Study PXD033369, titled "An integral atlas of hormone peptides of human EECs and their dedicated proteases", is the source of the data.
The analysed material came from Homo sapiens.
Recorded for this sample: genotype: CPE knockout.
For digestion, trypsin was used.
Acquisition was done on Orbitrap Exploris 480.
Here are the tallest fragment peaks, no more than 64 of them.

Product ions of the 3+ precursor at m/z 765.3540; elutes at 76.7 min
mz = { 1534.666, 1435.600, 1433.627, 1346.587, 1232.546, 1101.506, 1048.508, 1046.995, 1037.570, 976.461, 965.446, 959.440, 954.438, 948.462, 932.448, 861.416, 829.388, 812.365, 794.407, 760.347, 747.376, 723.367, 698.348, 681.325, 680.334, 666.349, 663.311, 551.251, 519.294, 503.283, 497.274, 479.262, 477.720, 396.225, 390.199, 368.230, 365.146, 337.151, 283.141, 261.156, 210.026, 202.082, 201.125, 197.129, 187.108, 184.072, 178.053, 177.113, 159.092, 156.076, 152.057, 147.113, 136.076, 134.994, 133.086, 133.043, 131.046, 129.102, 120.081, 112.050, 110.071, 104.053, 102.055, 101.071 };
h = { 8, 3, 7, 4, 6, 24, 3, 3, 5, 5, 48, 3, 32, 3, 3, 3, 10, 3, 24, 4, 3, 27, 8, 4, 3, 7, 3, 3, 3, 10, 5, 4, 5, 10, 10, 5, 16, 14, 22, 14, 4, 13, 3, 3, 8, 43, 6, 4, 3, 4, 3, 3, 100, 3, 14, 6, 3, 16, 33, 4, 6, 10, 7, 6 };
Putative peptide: (+43.01)-SAYPGQITSNMFC(+57.02)AGYLEGGK [highly likely]
Calculated mass: 2293.0144 Da
Error: +11.2 ppm
Backbone bonds with an ion: 16 of 20
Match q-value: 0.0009
Protein: Serine protease 1 (PRSS1, P00760)
Residues: 173-193
Order not fixed by the main ion series: P4-I7
Ions assigned: 101.071 Imm-Q, 102.055 Imm-E, 104.053 Imm-M, 120.081 Imm-F, 129.102 y1-H2O+, 131.046 b1+, 133.043 Imm-C(cam), 136.076 Imm-Y, 147.113 y1+, 184.072 b2-H2O+, 187.108 y2-NH3+, 202.082 b2+, 261.156 y3+, 283.141 int PGQ, 337.151 a3+, 365.146 b3+, 390.199 y4+, 396.225 int PGQI, 477.720 y9++, 497.274 int PGQIT, 503.283 y5+, 551.251 y10++, 666.349 y6+, 723.367 y7+, 794.407 y8+, 861.416 b8+, 954.438 y9+, 965.446 y18++, 1101.506 y10+, 1232.546 y11+, 1346.587 y12+, 1433.627 y13+, 1534.666 y14+